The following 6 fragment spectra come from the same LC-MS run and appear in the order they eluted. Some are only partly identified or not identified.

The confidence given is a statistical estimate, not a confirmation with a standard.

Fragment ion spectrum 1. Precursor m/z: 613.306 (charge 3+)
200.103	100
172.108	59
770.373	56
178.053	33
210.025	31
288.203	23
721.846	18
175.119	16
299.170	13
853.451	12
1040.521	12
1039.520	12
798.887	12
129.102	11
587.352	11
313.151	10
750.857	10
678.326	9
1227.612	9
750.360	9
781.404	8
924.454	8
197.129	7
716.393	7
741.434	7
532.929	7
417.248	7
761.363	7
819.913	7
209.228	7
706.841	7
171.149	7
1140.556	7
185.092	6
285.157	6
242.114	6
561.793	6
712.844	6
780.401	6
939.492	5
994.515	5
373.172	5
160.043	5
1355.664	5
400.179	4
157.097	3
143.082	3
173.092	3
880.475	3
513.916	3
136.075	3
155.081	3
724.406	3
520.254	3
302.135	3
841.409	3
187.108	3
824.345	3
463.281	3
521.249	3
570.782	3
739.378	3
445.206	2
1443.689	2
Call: unassigned

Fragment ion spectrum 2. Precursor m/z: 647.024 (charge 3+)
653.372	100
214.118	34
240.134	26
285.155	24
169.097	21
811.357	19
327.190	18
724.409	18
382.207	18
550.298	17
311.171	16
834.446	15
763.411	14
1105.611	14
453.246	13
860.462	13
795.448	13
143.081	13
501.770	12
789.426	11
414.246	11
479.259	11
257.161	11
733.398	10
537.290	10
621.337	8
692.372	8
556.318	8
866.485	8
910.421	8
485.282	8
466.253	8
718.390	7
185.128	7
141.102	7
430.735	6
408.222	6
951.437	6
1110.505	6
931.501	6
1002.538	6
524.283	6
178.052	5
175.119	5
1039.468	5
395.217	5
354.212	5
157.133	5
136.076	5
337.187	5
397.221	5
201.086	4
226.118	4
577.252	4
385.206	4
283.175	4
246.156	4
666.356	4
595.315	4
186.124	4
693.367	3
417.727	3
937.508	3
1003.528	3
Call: AAAAPAPAAAAPAAAAAPAAPAAR
How sure: secure, 99%
Chemical formula: C85H139N27O25; Calculated monoisotopic mass: 1938.0435 Da; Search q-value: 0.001; Organism: Amycolatopsis mediterranei
Interpreted peaks:
653.372	100 <y7>
214.118	34 <b3>
240.134	26 <int AAP>
285.155	24 <b4>
169.097	21 <int AP>
811.357	19 <none>
327.190	18 <y7^2>
724.409	18 <y8>
382.207	18 <b5>
550.298	17 <b7>
311.171	16 <int AAAP>
834.446	15 <b11>
763.411	14 <b10>
1105.611	14 <y13>
453.246	13 <b6>
860.462	13 <none>
795.448	13 <y9>
143.081	13 <b2>
501.770	12 <none>
789.426	11 <none>
414.246	11 <y4>
479.259	11 <int PAPAAA>
257.161	11 <a4>
733.398	10 <none>
537.290	10 <none>
621.337	8 <b8>
692.372	8 <b9>
556.318	8 <y6>
866.485	8 <y10>
910.421	8 <none>
485.282	8 <y5>
466.253	8 <none>
718.390	7 <none>
185.128	7 <none>
141.102	7 <int AP-CO>
430.735	6 <none>
408.222	6 <int PAPAA>
951.437	6 <none>
1110.505	6 <none>
931.501	6 <b12>
1002.538	6 <b13>
524.283	6 <none>
178.052	5 <none>
175.119	5 <y1>
1039.468	5 <none>
395.217	5 <none>
354.212	5 <a5>
157.133	5 <none>
136.076	5 <none>
337.187	5 <int APAP>
397.221	5 <y4-NH3>
201.086	4 <none>
226.118	4 <none>
577.252	4 <none>
385.206	4 <none>
283.175	4 <none>
246.156	4 <y2>
666.356	4 <none>
595.315	4 <none>
186.124	4 <a3>
693.367	3 <none>
417.727	3 <none>
937.508	3 <none>
1003.528	3 <none>

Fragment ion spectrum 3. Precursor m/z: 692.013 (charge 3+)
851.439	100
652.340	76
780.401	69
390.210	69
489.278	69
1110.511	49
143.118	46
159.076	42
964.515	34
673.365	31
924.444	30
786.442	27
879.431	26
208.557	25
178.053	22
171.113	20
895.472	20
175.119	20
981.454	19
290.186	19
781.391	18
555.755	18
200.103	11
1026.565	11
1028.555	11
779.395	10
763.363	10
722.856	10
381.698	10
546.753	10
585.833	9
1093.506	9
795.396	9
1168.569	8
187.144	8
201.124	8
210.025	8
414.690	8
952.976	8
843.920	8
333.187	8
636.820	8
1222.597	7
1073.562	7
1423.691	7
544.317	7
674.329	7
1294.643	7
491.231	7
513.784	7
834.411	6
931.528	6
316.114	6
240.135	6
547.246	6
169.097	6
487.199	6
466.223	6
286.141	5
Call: VTHDLTQE[Carbamidomethyl]EIAQYVGASR
How sure: outside chance, 25%
Also possible: VTHDLTQEE[Carbamidomethyl]IAQYVGASR, outside chance, 20%; VTH[Carbamidomethyl]DLTQEEIAQYVGASR, outside chance, 15%; VTHD[Carbamidomethyl]LTQEEIAQYVGASR, outside chance, 10%
Localization is not certain.
Interpreted peaks (best match):
851.439	100 <y8>
652.340	76 <y6>
780.401	69 <y7>
390.210	69 <y4>
489.278	69 <y5>
1110.511	49 <b9>
143.118	46 <none>
159.076	42 <int AS>
964.515	34 <y9>
673.365	31 <none>
924.444	30 <none>
786.442	27 <none>
879.431	26 <none>
208.557	25 <none>
178.053	22 <none>
171.113	20 <none>
895.472	20 <none>
175.119	20 <y1>
981.454	19 <b8>
290.186	19 <none>
781.391	18 <none>
555.755	18 <b9^2>
200.103	11 <int AQ>
1026.565	11 <none>
1028.555	11 <none>
779.395	10 <none>
763.363	10 <y7-NH3>
722.856	10 <none>
381.698	10 <y7-H2O^2>
546.753	10 <b9-H2O^2>
585.833	9 <none>
1093.506	9 <none>
795.396	9 <b7>
1168.569	8 <none>
187.144	8 <none>
201.124	8 <b2>
210.025	8 <none>
414.690	8 <none>
952.976	8 <none>
843.920	8 <none>
333.187	8 <y3>
636.820	8 <none>
1222.597	7 <none>
1073.562	7 <none>
1423.691	7 <none>
544.317	7 <none>
674.329	7 <none>
1294.643	7 <b11>
491.231	7 <b8^2>
513.784	7 <none>
834.411	6 <y8-NH3>
931.528	6 <none>
316.114	6 <int E[Carbamidomethyl]E>
240.135	6 <none>
547.246	6 <b9-NH3^2>
169.097	6 <none>
487.199	6 <none>
466.223	6 <none>
286.141	5 <none>

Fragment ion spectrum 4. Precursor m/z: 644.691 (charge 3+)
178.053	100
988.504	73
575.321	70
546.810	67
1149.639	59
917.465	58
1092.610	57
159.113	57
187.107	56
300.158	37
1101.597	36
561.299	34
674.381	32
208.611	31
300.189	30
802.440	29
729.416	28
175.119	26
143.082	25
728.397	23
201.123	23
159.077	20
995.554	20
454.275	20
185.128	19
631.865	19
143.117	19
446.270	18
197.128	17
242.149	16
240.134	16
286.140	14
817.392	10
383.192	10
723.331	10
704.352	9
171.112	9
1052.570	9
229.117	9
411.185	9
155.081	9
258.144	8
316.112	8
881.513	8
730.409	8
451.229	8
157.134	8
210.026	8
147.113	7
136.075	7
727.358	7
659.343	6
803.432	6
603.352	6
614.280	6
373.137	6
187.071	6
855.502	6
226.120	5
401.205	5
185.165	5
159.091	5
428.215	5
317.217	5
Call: AAVE[Carbamidomethyl]EGILPGGGSALVHAVK
How sure: favoured, 65%
Also possible: AAVEE[Carbamidomethyl]GILPGGGSALVHAVK, outside chance, 10%
Localization is not certain.
Interpreted peaks (best match):
178.053	100 <none>
988.504	73 <none>
575.321	70 <none>
546.810	67 <y12^2>
1149.639	59 <none>
917.465	58 <none>
1092.610	57 <y12>
159.113	57 <y3^2>
187.107	56 <none>
300.158	37 <none>
1101.597	36 <none>
561.299	34 <none>
674.381	32 <none>
208.611	31 <none>
300.189	30 <y3-NH3>
802.440	29 <none>
729.416	28 <none>
175.119	26 <none>
143.082	25 <b2>
728.397	23 <none>
201.123	23 <none>
159.077	20 <none>
995.554	20 <y11>
454.275	20 <y4>
185.128	19 <none>
631.865	19 <none>
143.117	19 <none>
446.270	18 <none>
197.128	17 <none>
242.149	16 <b3>
240.134	16 <none>
286.140	14 <none>
817.392	10 <none>
383.192	10 <none>
723.331	10 <none>
704.352	9 <none>
171.112	9 <none>
1052.570	9 <none>
229.117	9 <none>
411.185	9 <none>
155.081	9 <none>
258.144	8 <none>
316.112	8 <none>
881.513	8 <y9>
730.409	8 <none>
451.229	8 <none>
157.134	8 <none>
210.026	8 <none>
147.113	7 <y1>
136.075	7 <none>
727.358	7 <b7>
659.343	6 <none>
803.432	6 <none>
603.352	6 <y13^2>
614.280	6 <b6>
373.137	6 <int E[Carbamidomethyl]EG>
187.071	6 <none>
855.502	6 <none>
226.120	5 <none>
401.205	5 <none>
185.165	5 <none>
159.091	5 <none>
428.215	5 <b4>
317.217	5 <y3>

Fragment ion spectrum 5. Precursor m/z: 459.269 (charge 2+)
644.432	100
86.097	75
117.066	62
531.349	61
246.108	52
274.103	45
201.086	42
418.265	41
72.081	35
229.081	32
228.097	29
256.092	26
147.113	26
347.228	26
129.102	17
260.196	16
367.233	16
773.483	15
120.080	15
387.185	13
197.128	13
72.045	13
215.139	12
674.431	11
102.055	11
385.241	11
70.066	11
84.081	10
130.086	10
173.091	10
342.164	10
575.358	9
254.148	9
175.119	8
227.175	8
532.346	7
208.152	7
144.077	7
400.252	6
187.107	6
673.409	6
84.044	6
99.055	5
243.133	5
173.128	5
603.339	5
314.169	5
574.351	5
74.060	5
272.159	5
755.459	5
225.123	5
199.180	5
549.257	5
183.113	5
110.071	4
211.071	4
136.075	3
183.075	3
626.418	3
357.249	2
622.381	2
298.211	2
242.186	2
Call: [Carbamidomethyl]-SELLASIK
How sure: favoured, 65%
Also possible: SE[Carbamidomethyl]LLASIK, outside chance, 5%
Localization is not certain.
Interpreted peaks (best match):
644.432	100 <y6>
86.097	75 <imm(L/I)>
117.066	62 <a1>
531.349	61 <y5>
246.108	52 <a2>
274.103	45 <b2>
201.086	42 <none>
418.265	41 <y4>
72.081	35 <none>
229.081	32 <none>
228.097	29 <none>
256.092	26 <b2-H2O>
147.113	26 <y1>
347.228	26 <y3>
129.102	17 <y1-H2O>
260.196	16 <y2>
367.233	16 <none>
773.483	15 <none>
120.080	15 <none>
387.185	13 <b3>
197.128	13 <none>
72.045	13 <none>
215.139	12 <int EL-CO>
674.431	11 <none>
102.055	11 <imm(E)>
385.241	11 <int LLAS>
70.066	11 <none>
84.081	10 <imm(K-NH3)>
130.086	10 <y1-NH3>
173.091	10 <none>
342.164	10 <none>
575.358	9 <none>
254.148	9 <int LAS-H2O>
175.119	8 <none>
227.175	8 <int LL>
532.346	7 <none>
208.152	7 <none>
144.077	7 <none>
400.252	6 <y4-H2O>
187.107	6 <none>
673.409	6 <none>
84.044	6 <imm(E-H2O)>
99.055	5 <none>
243.133	5 <int EL>
173.128	5 <none>
603.339	5 <none>
314.169	5 <none>
574.351	5 <none>
74.060	5 <none>
272.159	5 <int LAS>
755.459	5 <y7-H2O>
225.123	5 <int EL-H2O>
199.180	5 <int LL-CO>
549.257	5 <none>
183.113	5 <none>
110.071	4 <none>
211.071	4 <none>
136.075	3 <none>
183.075	3 <none>
626.418	3 <y6-H2O>
357.249	2 <none>
622.381	2 <none>
298.211	2 <int LLA>
242.186	2 <y2-H2O>

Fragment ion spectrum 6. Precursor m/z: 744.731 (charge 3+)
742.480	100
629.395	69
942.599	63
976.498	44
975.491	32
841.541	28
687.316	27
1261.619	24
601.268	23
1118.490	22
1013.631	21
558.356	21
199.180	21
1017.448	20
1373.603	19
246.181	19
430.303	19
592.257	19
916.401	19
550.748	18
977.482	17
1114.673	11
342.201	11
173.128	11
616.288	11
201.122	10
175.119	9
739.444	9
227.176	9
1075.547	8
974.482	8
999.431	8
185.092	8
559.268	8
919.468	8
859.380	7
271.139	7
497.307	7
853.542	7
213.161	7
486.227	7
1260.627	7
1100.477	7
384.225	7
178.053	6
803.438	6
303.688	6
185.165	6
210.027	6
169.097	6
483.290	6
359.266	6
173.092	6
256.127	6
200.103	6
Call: [Carbamidomethyl]-KTDDVAGDGTTTATVLAQALVK
How sure: outside chance, 25%
Also possible: KTDDVAGD[Carbamidomethyl]GTTTATVLAQALVK, outside chance, 15%; KTDD[Carbamidomethyl]VAGDGTTTATVLAQALVK, outside chance, 15%; KTD[Carbamidomethyl]DVAGDGTTTATVLAQALVK, outside chance, 15%
Localization is not certain.
Interpreted peaks (best match):
742.480	100 <y7>
629.395	69 <y6>
942.599	63 <y9>
976.498	44 <none>
975.491	32 <none>
841.541	28 <y8>
687.316	27 <b14-H2O^2>
1261.619	24 <none>
601.268	23 <b12-H2O^2>
1118.490	22 <b11>
1013.631	21 <y10>
558.356	21 <y5>
199.180	21 <none>
1017.448	20 <b10>
1373.603	19 <b14-H2O>
246.181	19 <y2>
430.303	19 <y4>
592.257	19 <none>
916.401	19 <b9>
550.748	18 <b11-H2O^2>
977.482	17 <none>
1114.673	11 <y11>
342.201	11 <none>
173.128	11 <int TV-CO>
616.288	11 <b5>
201.122	10 <int TV>
175.119	9 <none>
739.444	9 <none>
227.176	9 <none>
1075.547	8 <none>
974.482	8 <none>
999.431	8 <b10-H2O>
185.092	8 <none>
559.268	8 <none>
919.468	8 <none>
859.380	7 <b8>
271.139	7 <int AQA>
497.307	7 <none>
853.542	7 <none>
213.161	7 <int VL>
486.227	7 <none>
1260.627	7 <none>
1100.477	7 <b11-H2O>
384.225	7 <int LAQA>
178.053	6 <none>
803.438	6 <none>
303.688	6 <none>
185.165	6 <int VL-CO>
210.027	6 <none>
169.097	6 <none>
483.290	6 <none>
359.266	6 <y3>
173.092	6 <int TA>
256.127	6 <none>
200.103	6 <int AQ>

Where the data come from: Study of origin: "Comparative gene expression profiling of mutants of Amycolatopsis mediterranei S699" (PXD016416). Sample source (organism): Amycolatopsis mediterranei S699. Experimental condition: material: cells. Protease: trypsin. Which instrument? Q Exactive.